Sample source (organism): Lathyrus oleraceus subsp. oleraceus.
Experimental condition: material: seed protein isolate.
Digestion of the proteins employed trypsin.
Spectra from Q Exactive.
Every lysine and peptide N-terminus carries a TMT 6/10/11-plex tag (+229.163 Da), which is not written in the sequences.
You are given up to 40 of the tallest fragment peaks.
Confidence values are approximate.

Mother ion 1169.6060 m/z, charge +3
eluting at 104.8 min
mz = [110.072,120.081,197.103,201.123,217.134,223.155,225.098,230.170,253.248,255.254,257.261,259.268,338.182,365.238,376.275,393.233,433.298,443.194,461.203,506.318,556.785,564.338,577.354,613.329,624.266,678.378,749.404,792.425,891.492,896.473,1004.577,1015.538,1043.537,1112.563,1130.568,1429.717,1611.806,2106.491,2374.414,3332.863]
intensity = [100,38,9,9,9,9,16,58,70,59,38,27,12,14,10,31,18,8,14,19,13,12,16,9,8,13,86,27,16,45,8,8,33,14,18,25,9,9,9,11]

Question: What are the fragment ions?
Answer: 376.275 [y1 +K]; 433.298 [y2 +G]; 564.338 [y3 +M]; 678.378 [y4 +N]; 792.425 [y5 +N]; 891.492 [y6 +V]; 1004.577 [y7 +I]; 393.233 [b1 +Y]; 506.318 [b2 +L]; 577.354 [b3 +A]; 749.404 [b5 +GD]; 896.473 [b6 +F]; 1043.537 [b7 +F]; 1130.568 [b8 +S]; 1429.717 [b11 +LAD]; 1112.563 [b8-H2O]; 365.238 [a1]; 197.103 [int. SH-CO]; 201.123 [int. SL]; 225.098 [int. SH]; 338.182 [int. LSH]; 461.203 [int. PFTD]; 624.266 [int. PFTDY]; 110.072 [H immonium]; 120.081 [F immonium]; 230.170 [cleaved tag]

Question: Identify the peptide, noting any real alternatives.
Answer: YLAGDFFSLADLSHLPFTDYIVNNMGK
Reliability: very strong

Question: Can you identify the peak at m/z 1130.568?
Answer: m/z 1130.568: b8, the first 8 residues (YLAGDFFS), charge 1+.